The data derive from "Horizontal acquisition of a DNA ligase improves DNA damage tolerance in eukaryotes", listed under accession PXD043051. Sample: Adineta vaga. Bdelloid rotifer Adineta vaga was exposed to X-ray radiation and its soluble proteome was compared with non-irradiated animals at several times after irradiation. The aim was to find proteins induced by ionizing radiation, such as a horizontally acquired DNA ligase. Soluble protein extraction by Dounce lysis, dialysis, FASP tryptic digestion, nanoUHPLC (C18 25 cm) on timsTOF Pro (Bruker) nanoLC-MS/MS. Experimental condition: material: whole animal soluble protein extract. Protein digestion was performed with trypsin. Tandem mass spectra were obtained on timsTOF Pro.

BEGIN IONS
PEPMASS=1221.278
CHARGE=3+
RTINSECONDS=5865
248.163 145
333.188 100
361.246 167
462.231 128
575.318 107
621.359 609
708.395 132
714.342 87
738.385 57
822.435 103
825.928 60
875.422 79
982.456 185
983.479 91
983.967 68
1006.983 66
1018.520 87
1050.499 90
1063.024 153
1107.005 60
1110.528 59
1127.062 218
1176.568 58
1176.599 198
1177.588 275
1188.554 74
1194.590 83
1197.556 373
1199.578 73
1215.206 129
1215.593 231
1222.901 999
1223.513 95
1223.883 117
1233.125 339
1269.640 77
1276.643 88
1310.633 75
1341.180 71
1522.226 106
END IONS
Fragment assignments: 248.163 y2 | 361.246 y3 | 621.359 y5 | 708.395 y6 | 822.435 y7 | 825.928 y14²⁺ | 982.456 y8 | 1018.520 y17²⁺ | 1063.024 b18²⁺ | 1110.528 y9 | 1127.062 b19²⁺ | 1176.599 b20²⁺ | 1188.554 y20-NH3²⁺ | 1197.556 y10 | 1215.593 p-NH3³⁺ | 1233.125 b21²⁺ | 1269.640 b11 | 1276.643 b22²⁺ | 1310.633 y11
Assignment: IIDLEKAEDEIEDIQQEIQVLSQC[Carbamidomethyl]NSPYITK (prob. 90%)
Modified residues: carbamidomethylation on C24
Molecular formula: C158H257N39O58S
Calculated monoisotopic mass: 3660.8080 Da
Share of listed intensity explained: 53%
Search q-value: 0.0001
Observed mass: 3660.812 Da
Order not shown by the fragments: I1-I11, E12-I14, Q15-E17, P27-Y28, T30-K31